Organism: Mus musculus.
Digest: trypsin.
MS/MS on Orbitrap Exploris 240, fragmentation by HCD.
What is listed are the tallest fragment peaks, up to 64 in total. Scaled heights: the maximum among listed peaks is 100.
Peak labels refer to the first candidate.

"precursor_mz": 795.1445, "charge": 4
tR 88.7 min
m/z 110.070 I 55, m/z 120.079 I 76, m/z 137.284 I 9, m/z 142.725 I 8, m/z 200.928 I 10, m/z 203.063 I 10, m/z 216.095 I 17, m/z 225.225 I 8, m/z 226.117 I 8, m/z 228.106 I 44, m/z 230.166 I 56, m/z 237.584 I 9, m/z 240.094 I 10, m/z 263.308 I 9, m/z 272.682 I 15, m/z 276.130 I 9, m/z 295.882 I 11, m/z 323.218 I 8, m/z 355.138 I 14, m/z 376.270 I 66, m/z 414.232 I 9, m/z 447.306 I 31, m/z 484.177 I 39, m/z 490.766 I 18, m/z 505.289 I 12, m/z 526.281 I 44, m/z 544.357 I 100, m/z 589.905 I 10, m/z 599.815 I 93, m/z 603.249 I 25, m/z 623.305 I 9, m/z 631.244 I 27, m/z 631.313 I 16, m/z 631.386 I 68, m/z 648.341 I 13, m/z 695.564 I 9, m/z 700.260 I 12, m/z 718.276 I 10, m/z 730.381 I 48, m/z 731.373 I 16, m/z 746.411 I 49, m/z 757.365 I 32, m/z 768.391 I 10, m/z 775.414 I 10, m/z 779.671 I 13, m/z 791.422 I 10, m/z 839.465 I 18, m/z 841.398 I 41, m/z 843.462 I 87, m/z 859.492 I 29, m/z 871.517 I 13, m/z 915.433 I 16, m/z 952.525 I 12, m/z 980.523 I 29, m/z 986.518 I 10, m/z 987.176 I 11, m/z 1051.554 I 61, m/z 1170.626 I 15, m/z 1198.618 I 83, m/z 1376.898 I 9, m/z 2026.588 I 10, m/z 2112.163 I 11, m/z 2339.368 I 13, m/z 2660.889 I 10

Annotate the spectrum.
y(1) +K[TMT6plex] at 376.270 | y(2) +A at 447.306 | y(3) +P at 544.357 | y(3) 2+ at 272.682 | y(4) +S at 631.386 | y(5) +D at 746.411 | y(6) +L at 859.492 | b(4) at 631.313 | b(5) +V at 730.381 | b(6) +L at 843.462 | b(7) +H at 980.523 | b(7) 2+ at 490.766 | b(8) +A at 1051.554 | b(8) 2+ at 526.281 | b(9) +F at 1198.618 | b(9) 2+ at 599.815 | b(10) 2+ +P at 648.341 | b(13) 2+ +PC[Carbamidomethyl]E at 841.398 | a(7) at 952.525 | a(9) at 1170.626 | int DS at 203.063 | int NT at 216.095 | int QF at 276.130 | int PPC[Carbamidomethyl] at 355.138 | int PPC[Carbamidomethyl]E at 484.177 | int PPC[Carbamidomethyl]EF at 631.244 | int PPC[Carbamidomethyl]EFS at 718.276 | immonium H at 110.070 | immonium F at 120.079 | intact tag at 230.166

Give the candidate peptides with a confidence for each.
[TMT6plex]-ENTGVLHAFPPC[Carbamidomethyl]EFSQQFLDSPAK[TMT6plex]
ID confidence: 99%
Other contenders: nothing close

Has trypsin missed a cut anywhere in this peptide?
No site was missed.

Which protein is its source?
RNA-binding protein 15 (Rbm15, Q0VBL3), residues 916 to 939.

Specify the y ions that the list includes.
y1, y2, y3, y4, y5 and y6.

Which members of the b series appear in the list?
b4, b5, b6, b7, b8, b9, b10 and b13.